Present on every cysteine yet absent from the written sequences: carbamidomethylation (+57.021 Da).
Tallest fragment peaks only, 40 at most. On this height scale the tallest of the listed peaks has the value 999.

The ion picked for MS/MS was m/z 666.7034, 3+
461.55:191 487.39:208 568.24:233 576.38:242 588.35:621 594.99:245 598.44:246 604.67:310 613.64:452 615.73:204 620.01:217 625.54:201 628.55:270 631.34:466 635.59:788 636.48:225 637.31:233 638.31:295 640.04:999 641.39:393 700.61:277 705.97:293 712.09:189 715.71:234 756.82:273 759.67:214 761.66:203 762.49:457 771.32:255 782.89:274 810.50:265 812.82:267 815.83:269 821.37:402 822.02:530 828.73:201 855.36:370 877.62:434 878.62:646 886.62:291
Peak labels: 487.39 is y4; 588.35 is y5; 771.32 is y14^2; 822.02 is y15^2; 886.62 is y16^2; 855.36 is b7; 613.64 is b11^2; 705.97 is b13^2 or y13-H2O^2
Call: LLETLREAQDGLATAQLR, high, 90%
Chemical formula: C85H148N26O29; Monoisotopic mass: 1997.0906 Da; Share of listed intensity explained: 23%; Backbone bonds with an ion: 7 of 17; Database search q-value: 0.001; Precursor neutral mass: 1997.088 Da; Residues the ladder does not order: L5-E7, A8-G11, L12-A13, A15-R18

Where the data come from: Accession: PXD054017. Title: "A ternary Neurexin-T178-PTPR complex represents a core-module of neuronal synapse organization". The study's record names Mus musculus and Rattus norvegicus. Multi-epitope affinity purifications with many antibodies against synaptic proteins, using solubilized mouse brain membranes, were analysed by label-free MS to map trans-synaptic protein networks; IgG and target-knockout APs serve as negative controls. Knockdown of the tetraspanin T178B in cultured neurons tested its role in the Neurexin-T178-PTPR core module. Conditions of this sample: material: brain membrane fraction; treatment: affinity purification with anti-RTN4R; method: Orbitrap Elite, CID top10. Digestion enzyme: trypsin. The fragment scans are low resolution (about ±0.5 m/z).